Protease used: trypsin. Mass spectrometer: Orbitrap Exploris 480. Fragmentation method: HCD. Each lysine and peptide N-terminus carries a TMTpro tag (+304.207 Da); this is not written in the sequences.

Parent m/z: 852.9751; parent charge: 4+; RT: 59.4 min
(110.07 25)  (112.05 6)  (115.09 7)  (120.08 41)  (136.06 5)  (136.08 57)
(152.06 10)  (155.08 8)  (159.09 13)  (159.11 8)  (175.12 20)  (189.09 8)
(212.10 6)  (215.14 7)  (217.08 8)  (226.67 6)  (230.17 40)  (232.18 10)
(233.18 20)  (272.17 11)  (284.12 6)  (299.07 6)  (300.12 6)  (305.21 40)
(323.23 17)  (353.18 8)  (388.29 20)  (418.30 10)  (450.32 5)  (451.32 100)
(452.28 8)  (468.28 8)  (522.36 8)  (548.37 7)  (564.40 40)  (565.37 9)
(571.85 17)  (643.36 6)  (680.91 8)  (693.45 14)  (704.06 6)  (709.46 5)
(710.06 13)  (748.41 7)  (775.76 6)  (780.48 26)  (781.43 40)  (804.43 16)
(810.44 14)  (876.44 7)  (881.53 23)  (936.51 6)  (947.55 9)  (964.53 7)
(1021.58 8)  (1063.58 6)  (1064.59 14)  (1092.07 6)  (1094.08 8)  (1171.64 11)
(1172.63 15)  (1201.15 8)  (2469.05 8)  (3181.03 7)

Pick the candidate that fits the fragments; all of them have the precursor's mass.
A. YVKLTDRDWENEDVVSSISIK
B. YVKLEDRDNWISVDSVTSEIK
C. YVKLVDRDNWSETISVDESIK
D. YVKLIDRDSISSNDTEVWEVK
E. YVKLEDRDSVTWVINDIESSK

Selected: B, YVKLEDRDNWISVDSVTSEIK. Matched b and y ions per candidate: 3 for A, 13 for B, 4 for C, 2 for D and 2 for E.

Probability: 99%
Peaks accounted for: 136.08 is imm(Y) | 159.09 is imm(W) | 189.09 is internal-TS | 217.08 is internal-SE | 305.21 is whole tag | 451.32 is y1 | 468.28 is b1 | 564.40 is y2 | 643.36 is b10³⁺ | 693.45 is y3 | 710.06 is b12³⁺ | 780.48 is y4 | 781.43 is b14³⁺ | 810.44 is b15³⁺ | 881.53 is y5 | 964.53 is b10²⁺ | 1064.59 is b12²⁺ | 1171.64 is b14²⁺